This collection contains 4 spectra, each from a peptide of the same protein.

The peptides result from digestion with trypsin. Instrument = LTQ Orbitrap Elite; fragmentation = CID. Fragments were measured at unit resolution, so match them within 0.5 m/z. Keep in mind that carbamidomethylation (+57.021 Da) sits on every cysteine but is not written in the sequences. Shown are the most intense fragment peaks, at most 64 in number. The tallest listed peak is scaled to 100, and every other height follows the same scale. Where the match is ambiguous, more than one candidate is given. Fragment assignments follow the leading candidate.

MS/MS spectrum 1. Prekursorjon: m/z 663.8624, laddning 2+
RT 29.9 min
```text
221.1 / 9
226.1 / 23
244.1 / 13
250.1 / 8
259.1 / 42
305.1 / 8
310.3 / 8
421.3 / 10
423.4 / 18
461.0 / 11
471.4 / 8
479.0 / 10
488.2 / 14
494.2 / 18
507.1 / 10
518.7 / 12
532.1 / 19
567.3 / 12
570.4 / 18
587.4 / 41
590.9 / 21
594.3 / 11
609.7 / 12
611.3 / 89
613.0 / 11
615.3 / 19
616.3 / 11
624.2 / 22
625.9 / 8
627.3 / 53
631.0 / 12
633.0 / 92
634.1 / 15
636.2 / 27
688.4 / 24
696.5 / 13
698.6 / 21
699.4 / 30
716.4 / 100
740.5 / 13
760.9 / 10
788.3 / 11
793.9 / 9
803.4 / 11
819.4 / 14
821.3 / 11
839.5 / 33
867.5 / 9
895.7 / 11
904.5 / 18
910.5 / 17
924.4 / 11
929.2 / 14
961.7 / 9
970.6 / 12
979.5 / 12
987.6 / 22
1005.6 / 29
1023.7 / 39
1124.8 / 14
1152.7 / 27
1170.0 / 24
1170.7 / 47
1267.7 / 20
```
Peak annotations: 423.4 y3; 471.4 b4-NH3; 488.2 b4; 570.4 b5-NH3; 587.4 b5; 594.3 y5-NH3; 611.3 y5; 688.4 a6; 699.4 b6-NH3; 716.4 b6; 740.5 y6; 803.4 b7; 839.5 y7; 904.5 b8; 910.5 y8; 987.6 b9-H2O; 1005.6 b9; 1023.7 y9; 1152.7 b10; 1170.7 y10
Match: RFLAVESTTFR (99%)

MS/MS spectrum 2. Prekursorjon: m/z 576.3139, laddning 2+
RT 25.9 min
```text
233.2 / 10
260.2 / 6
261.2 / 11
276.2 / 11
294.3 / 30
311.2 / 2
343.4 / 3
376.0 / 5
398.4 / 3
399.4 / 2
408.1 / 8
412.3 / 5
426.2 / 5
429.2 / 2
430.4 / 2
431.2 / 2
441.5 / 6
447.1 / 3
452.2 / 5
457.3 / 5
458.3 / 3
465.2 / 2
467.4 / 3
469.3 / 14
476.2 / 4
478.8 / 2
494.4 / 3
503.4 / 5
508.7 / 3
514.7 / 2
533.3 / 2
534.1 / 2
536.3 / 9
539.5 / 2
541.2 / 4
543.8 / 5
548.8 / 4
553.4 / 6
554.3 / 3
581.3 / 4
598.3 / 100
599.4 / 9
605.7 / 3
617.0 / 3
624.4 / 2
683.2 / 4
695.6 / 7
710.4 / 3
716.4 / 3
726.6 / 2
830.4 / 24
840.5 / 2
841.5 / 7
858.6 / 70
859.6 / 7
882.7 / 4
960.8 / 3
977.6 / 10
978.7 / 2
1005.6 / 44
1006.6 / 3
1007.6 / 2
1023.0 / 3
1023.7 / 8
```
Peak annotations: 276.2 y2-H2O; 294.3 y2; 398.4 b4; 457.3 y3; 469.3 b5; 536.3 y4-H2O; 581.3 b6-NH3; 598.3 b6; 599.4 b6 iso1; 695.6 b7; 830.4 a8; 840.5 b8-H2O; 841.5 b8-NH3; 858.6 b8; 859.6 b8 iso1; 977.6 y9-H2O or a9; 1005.6 b9; 1006.6 b9 iso1
Match: RIGAAEPYFK (99%)

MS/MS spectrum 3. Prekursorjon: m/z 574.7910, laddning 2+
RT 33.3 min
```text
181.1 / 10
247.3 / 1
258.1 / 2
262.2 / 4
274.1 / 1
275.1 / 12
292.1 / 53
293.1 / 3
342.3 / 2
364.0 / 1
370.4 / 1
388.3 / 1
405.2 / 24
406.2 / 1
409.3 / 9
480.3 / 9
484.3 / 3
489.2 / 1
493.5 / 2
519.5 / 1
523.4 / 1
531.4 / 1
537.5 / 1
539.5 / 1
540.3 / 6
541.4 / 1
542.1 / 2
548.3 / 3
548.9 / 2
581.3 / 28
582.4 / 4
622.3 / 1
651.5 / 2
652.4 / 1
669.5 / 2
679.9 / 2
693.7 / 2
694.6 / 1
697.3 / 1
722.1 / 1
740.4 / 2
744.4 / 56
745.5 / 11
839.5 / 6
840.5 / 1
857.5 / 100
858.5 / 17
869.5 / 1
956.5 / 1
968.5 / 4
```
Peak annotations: 262.2 y2; 275.1 b2-NH3; 292.1 b2; 405.2 b3; 406.2 b3 iso1; 409.3 y3; 480.3 y4; 484.3 y8-H2O²⁺; 493.5 y8²⁺; 540.3 a4; 581.3 y5; 582.4 y5 iso1; 669.5 b5; 740.4 b6; 744.4 y6; 745.5 y6 iso1; 839.5 y7-H2O; 857.5 y7; 858.5 y7 iso1; 968.5 y8-NH3
Match: YQLYTAFSR (99%)

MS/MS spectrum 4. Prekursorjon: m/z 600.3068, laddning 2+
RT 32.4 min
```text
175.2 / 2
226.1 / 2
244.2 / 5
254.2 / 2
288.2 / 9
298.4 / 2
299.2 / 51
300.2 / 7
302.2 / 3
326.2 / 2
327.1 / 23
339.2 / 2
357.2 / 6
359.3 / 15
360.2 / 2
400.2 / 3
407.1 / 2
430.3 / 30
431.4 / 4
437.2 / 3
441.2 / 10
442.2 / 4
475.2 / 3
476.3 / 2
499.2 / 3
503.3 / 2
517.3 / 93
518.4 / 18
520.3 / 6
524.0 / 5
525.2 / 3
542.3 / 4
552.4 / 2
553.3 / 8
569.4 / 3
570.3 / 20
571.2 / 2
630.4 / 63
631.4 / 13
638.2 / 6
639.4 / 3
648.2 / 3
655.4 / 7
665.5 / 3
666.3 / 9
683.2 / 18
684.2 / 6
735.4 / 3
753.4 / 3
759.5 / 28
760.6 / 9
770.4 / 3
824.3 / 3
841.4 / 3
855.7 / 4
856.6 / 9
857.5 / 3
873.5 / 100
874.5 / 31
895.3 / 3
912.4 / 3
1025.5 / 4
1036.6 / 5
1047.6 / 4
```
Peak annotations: 175.2 y1; 288.2 y2; 299.2 a2; 327.1 b2; 359.3 y3; 360.2 y3 iso1; 430.3 y4; 431.4 y4 iso1; 437.2 y8²⁺; 441.2 b3; 442.2 b3 iso1; 499.2 y5-H2O; 517.3 y5; 518.4 y5 iso1; 542.3 a4; 553.3 b4-NH3; 570.3 b4; 571.2 b4 iso1; 630.4 y6; 631.4 y6 iso1; 666.3 b5-NH3; 683.2 b5; 684.2 b5 iso1; 753.4 b6-NH3; 759.5 y7; 760.6 y7 iso1; 770.4 b6; 824.3 b7-NH3; 841.4 b7; 873.5 y8; 874.5 y8 iso1; 895.3 b8-NH3; 912.4 b8; 1025.5 b9; 1036.6 y9
Match: YYNELSAALR (99%)

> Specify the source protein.
Porin (MXAN_3553, Q1D6H7, Myxococcus xanthus).

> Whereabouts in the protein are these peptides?
YQLYTAFSR (220-228), RIGAAEPYFK (229-238), YYNELSAALR (324-333), RFLAVESTTFR (412-422).

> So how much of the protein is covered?
Sequence coverage is 9% (40 of 431 residues).